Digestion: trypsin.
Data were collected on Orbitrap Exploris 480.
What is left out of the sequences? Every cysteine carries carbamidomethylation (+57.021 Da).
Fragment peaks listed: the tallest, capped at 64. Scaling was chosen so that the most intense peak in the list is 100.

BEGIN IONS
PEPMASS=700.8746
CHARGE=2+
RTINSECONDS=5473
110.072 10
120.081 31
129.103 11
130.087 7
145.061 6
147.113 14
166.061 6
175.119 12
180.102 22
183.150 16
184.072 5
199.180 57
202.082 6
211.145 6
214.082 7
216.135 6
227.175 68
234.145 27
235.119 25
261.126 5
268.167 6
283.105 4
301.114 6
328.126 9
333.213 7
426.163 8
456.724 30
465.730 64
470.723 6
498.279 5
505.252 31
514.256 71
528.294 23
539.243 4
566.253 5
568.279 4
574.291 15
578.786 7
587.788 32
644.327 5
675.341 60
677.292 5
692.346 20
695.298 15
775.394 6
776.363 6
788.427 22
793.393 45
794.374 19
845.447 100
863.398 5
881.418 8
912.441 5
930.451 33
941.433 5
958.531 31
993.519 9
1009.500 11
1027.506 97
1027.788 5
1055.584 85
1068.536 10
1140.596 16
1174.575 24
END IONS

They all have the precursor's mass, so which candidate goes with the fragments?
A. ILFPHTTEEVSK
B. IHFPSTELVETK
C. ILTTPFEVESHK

Select A (ILFPHTTEEVSK). Ion matches (b and y): 14 for A, 2 for B and 5 for C.

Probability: 99%
Peaks accounted for: 110.072 (imm(H)) | 120.081 (imm(F)) | 129.103 (y(1)-H2O) | 130.087 (y(1)-NH3) | 147.113 (y(1)) | 199.180 (a(2)) | 216.135 (y(2)-H2O) | 227.175 (b(2)) | 234.145 (y(2)) | 235.119 (int. PH) | 333.213 (y(3)) | 456.724 (y(8)-H2O++) | 465.730 (y(8)++) | 505.252 (y(9)-H2O++) | 514.256 (y(9)++) | 566.253 (int. PHTTE) | 578.786 (y(10)-H2O++) | 587.788 (y(10)++) | 644.327 (y(11)++) | 692.346 (y(6)) | 695.298 (int. PHTTEE) | 776.363 (y(7)-NH3) | 793.393 (y(7)) | 912.441 (y(8)-H2O) | 930.451 (y(8)) | 1009.500 (y(9)-H2O) | 1027.506 (y(9)) | 1068.536 (b(9)) | 1174.575 (y(10))